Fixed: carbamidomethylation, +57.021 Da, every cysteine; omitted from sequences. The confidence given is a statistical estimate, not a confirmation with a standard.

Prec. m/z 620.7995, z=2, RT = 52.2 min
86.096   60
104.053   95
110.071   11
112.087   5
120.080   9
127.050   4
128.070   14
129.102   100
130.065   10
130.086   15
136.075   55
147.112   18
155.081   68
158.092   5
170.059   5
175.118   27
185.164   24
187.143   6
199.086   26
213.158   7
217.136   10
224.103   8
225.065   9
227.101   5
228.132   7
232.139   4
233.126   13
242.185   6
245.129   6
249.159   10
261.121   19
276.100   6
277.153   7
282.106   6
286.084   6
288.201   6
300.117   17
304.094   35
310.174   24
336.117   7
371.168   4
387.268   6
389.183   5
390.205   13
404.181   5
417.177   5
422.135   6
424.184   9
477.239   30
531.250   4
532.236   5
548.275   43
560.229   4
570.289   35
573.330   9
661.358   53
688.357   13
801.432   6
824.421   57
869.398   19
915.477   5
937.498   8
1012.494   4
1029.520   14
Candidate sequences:
#1 GDMLYLASGTGR 0.99
Molecular formula: C52H85N15O18S | Share of listed intensity explained: 48% | Cleavages seen: 8 of 11 | From protein: DNA translocase FtsK 2 (ftsK, A0A0K2G7I9) | Location: 682-693 | Taxon: Nitrospira moscoviensis
Assignments:
86.096  immonium L/I
104.053  immonium M
112.087  immonium R-17
136.075  immonium Y
158.092  y(1)-17
175.118  y(1)
217.136  ML-28 internal
232.139  y(2)
245.129  ML internal
249.159  LY-28 internal
276.100  a(3)
277.153  LY internal
286.084  b(3)-18
304.094  b(3)
389.183  a(4)
390.205  y(4)
417.177  b(4)
477.239  y(5)
531.250  y(6)-17
548.275  y(6)
661.358  y(7)
824.421  y(8)
937.498  y(9)
Looks chimeric with: VINNLDADLVR, 2+, precursor 621.34. Ions: b(2) 213.158, y(3) 387.268, y(5) 573.330, y(6) 688.357, y(9) 1029.520

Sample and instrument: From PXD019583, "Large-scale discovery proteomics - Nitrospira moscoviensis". Species sampled: Nitrospira moscoviensis. Sample conditions: run type: fraction series; strain: M-1; genome: NZ_CP011801.1; material: cells; medium: NOB mineral salts medium with nitrite; setting: membrane bioreactor, steady state; extract: soluble protein fraction, high pH reversed-phase fractionated; fraction: high pH fraction 4. The protease here was trypsin. Measurements were performed with Q Exactive as the instrument.